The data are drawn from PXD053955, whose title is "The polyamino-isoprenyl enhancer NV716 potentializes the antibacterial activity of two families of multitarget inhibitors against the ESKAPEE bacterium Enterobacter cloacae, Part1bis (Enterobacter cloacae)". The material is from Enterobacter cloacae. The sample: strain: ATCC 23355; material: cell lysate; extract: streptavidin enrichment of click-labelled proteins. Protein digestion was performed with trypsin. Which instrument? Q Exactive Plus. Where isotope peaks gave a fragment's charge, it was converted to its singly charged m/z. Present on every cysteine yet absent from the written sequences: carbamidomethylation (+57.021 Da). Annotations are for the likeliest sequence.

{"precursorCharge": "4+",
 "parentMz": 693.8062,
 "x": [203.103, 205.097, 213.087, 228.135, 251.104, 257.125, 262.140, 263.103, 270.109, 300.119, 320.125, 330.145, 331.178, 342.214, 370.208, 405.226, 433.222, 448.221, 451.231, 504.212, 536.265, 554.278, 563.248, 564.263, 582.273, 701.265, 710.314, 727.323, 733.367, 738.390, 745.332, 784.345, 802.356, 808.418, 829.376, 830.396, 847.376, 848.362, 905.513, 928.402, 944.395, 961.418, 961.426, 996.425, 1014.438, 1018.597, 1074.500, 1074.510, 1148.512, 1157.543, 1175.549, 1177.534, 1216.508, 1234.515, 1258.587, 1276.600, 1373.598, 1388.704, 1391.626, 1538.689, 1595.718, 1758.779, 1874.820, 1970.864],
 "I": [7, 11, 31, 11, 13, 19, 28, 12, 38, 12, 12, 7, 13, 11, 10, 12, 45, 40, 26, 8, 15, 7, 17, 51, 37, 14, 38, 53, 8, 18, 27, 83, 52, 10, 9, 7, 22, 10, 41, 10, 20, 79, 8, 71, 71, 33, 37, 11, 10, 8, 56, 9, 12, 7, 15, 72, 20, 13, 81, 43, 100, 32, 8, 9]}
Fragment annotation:
  203.103 internal TT
  205.097 internal GF
  213.087 internal PD
  228.135 internal IN
  262.140 y2
  263.103 internal FD
  270.109 internal GPD
  320.125 internal GFD
  433.222 b4-H2O
  448.221 y3
  451.231 b4
  554.278 a5
  563.248 y4
  564.263 b5-H2O
  582.273 b5
  710.314 y5
  727.323 b6-H2O
  745.332 b6
  784.345 b7-H2O
  802.356 b7
  847.376 y6
  928.402 y15-H2O(2+)
  944.395 y7-NH3
  961.418 y7
  996.425 b9-H2O
  1014.438 b9
  1074.500 y8
  1157.543 y9-H2O
  1175.549 y9
  1216.508 b11-H2O
  1234.515 b11
  1258.587 y10-H2O
  1276.600 y10
  1391.626 y11
  1538.689 y12
  1595.718 y13
  1758.779 y14
  1970.864 y16
Peptide: EAIHMYGPDYGFDTTINHFDWDK
Certainty: weak
Lower-ranked matches: EAIHMYGPDYGFDTTLNHFDWDK, weak
Mass alone cannot separate the I and L versions.